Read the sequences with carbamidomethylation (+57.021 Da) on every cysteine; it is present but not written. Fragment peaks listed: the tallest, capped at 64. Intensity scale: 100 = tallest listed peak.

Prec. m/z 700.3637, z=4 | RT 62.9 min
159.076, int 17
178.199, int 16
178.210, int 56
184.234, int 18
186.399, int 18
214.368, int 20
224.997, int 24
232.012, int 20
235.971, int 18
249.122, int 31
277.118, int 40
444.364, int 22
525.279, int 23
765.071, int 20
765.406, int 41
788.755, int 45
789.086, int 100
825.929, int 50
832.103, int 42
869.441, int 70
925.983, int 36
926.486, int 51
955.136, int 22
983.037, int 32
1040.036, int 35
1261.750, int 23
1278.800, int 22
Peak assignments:
- y14++, 825.929
- y15++, 869.441
- y16++, 925.983
- y18++, 1040.036
- y20+++, 765.071
- y21+++, 788.755
- b2, 159.076
- y20+++ isotope, 765.406
- y21+++ isotope, 789.086
- y16++ isotope, 926.486
Candidates:
#1 SAFEATLDLLSGKYPSTEFAELRPR (0.90)
Calculated monoisotopic mass: 2797.4287 Da
Error: -1.1 ppm
Taxon: Mycolicibacterium smegmatis
Neutral mass: 2797.426 Da
Order not fixed by the main ion series: S1-A2, F3-E4, T6-L7, D8-L9, G12-R25

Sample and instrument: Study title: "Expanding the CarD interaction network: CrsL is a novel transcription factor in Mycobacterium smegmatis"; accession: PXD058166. The sample was obtained from Mycolicibacterium smegmatis. Sample details: material: cells; genotype: CarD-FLAG; treatment: anhydrotetracycline induction; dose: 1 ng/mL anhydrotetracycline; time: stationary phase (24 h); medium: Middlebrook 7H9 with 0.2% glycerol and 0.05% Tween 80; extract: anti-FLAG immunoprecipitation eluate. Protein cleavage by trypsin. Fragmentation by HCD; spectra measured on Orbitrap Fusion Lumos.